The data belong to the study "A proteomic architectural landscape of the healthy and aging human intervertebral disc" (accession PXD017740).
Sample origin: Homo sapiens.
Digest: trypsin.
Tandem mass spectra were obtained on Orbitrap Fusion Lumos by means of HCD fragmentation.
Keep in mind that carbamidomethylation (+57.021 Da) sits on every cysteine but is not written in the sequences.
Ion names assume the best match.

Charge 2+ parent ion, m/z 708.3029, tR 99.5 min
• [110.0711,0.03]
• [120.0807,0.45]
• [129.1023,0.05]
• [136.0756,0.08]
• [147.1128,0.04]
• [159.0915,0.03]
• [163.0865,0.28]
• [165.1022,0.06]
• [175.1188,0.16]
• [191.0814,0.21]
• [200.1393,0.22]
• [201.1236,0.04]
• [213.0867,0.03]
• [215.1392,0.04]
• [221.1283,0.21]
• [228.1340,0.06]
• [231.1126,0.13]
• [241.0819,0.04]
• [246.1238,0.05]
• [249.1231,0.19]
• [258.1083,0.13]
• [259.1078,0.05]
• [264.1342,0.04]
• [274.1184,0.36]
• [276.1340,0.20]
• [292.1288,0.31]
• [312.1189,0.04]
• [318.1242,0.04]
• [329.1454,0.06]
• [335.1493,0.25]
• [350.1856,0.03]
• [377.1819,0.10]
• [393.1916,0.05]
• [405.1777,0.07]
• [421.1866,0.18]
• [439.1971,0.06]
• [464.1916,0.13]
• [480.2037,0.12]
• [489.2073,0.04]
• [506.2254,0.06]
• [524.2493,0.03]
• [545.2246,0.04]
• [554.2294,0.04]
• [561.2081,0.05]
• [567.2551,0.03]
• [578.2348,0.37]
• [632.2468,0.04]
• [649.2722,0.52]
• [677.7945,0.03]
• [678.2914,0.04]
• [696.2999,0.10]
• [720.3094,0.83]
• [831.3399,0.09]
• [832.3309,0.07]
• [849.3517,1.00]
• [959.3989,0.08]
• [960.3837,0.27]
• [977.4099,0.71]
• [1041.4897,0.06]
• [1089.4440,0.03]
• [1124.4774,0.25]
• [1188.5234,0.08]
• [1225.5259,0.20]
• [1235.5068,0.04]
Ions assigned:
mz,ion
175.1188,y1
335.1493,y2
464.1916,y3
578.2348,y4
649.2722,y5
720.3094,y6
849.3517,y7
977.4099,y8
489.2073,y8^2
1124.4774,y9
1225.5259,y10
191.0814,b1
292.1288,b2
439.1971,b3
567.2551,b4
696.2999,b5
318.1242,y2-NH3
561.2081,y4-NH3
632.2468,y5-NH3
831.3399,y7-H2O
832.3309,y7-NH3
959.3989,y8-H2O
960.3837,y8-NH3
480.2037,y8-H2O^2
554.2294,y9-NH3^2
274.1184,b2-H2O
421.1866,b3-H2O
678.2914,b5-H2O
163.0865,a1
264.1342,a2
221.1283,int. TF-CO
231.1126,int. TF-H2O
249.1231,int. TF
258.1083,int. QE
276.1340,int. FQ
329.1454,int. QEA
377.1819,int. TFQ
405.1777,int. FQE
506.2254,int. TFQE
120.0807,immonium F
Sequence: [+43.0058]-FTFQEAANECR
Estimated confidence: 0.90
Modified residues: carbamylation on the N-terminus
Mass error: -1.6 ppm
Intensity explained: 87%
Bonds covered: 10 of 10
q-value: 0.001
From protein: Aggrecan core protein (ACAN, P16112)
Position in protein: 264-274
Taxon: Homo sapiens
Order taken from the database: none